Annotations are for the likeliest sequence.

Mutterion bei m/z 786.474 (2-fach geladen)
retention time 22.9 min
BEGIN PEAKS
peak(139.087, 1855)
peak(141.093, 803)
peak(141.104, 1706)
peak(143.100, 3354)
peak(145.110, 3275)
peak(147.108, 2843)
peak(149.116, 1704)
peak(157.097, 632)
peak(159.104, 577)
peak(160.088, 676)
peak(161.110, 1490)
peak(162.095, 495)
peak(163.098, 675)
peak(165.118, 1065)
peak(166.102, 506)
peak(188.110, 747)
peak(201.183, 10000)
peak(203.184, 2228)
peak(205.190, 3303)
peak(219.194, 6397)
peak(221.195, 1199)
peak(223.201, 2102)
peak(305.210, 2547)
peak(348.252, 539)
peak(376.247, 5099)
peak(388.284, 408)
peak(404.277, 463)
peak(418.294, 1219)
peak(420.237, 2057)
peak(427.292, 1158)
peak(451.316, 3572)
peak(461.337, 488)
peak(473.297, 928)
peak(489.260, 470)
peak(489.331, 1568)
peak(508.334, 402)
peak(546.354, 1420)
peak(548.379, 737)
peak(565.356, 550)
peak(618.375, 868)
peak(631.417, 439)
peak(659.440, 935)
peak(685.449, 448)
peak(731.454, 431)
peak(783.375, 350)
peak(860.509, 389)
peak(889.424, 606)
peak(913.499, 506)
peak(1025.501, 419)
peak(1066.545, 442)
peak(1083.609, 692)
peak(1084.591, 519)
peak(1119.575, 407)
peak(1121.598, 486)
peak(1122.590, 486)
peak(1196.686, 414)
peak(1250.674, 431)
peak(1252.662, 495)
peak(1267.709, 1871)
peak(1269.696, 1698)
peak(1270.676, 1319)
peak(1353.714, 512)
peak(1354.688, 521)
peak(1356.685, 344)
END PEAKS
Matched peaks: y1 +K(itraq8) at 451.316, y2 +N at 565.356, y5 +SNF at 913.499, y7 +GI at 1083.609, y8 +I at 1196.686, b1 +(itraq8)-A at 376.247, b2 +I at 489.331, b3 +G at 546.354, b4 +I at 659.440, b6 +SN at 860.509, a1 at 348.252, a2 at 461.337, cleaved tag at 305.210
Candidates, best first:
- (itraq8)-AIGISNFNK(itraq8) (confidence 99%)
Matched intensity: 21%; Observed mass: 1570.933 Da

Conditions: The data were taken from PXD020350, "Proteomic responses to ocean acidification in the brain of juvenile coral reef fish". Organism: Acanthochromis polyacanthus. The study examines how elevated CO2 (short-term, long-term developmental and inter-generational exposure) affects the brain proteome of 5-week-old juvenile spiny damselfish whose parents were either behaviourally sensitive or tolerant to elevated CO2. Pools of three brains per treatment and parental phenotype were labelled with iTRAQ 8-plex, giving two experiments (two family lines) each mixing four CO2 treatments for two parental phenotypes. Enzymatic digestion was performed using trypsin. Run on Q Exactive HF.